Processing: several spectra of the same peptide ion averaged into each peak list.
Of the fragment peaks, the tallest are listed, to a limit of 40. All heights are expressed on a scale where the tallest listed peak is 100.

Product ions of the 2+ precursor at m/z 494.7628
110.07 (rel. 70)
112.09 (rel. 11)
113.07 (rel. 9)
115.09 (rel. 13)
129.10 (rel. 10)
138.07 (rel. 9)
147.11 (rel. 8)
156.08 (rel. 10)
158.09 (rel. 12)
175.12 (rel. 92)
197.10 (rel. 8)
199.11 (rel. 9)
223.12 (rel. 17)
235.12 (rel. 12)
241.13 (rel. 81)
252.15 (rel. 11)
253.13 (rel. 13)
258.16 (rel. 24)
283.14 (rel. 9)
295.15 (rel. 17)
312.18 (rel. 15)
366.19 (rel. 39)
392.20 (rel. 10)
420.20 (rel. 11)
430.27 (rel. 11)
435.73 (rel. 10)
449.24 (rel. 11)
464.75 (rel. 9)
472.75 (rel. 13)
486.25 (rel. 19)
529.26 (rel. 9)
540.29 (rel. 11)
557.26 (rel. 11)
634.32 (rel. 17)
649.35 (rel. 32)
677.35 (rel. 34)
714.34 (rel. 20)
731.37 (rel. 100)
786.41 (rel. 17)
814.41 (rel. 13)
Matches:
* TRPGQHHR (99%)
PTMs: none
Formula: C40H65N19O11
Cleavages seen: 5 of 7
From protein: Probable quinol monooxygenase YgiN (ygiN, P0ADU2)
Protein positions: 10-17
Protein's organism: Escherichia coli
Matched peaks: 175.12: y1, 312.18: y2, 449.24: y3, 634.32: y5, 731.37: y6, 366.19: y6++, 258.16: b2, 540.29: b5, 677.35: b6, 814.41: b7, 158.09: y1-NH3, 295.15: y2-NH3, 714.34: y6-NH3, 435.73: y7-NH3++, 241.13: b2-NH3, 649.35: a6, 786.41: a7, 486.25: precursor-NH3++, 283.14: internal-PGQ, 420.20: internal-PGQH, 557.26: internal-PGQHH, 110.07: imm. H, 112.09: imm. R-NH3

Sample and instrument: organism=Escherichia coli. The fragmentation method was HCD.